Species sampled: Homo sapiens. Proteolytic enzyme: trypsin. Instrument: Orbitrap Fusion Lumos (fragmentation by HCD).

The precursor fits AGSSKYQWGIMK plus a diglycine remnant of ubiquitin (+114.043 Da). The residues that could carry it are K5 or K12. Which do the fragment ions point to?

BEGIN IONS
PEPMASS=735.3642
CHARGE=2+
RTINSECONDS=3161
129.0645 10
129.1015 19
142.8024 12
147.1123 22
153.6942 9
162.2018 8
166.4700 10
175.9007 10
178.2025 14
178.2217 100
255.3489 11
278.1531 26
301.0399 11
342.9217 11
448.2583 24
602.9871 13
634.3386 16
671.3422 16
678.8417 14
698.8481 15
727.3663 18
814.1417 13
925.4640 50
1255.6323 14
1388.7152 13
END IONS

The site turns out to be K5: AGSSK[+114.0429]YQWGIMK. Fits K5, not K12: y2 at 278.1531, y4 at 448.2583 and y7 at 925.4640.

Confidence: almost certain, 99%
Assigned peaks: y1 = 147.1123, y2 = 278.1531, y4 = 448.2583, y5 = 634.3386, y7 = 925.4640, y10^2 = 671.3422, b2 = 129.0645, y1-H2O = 129.1015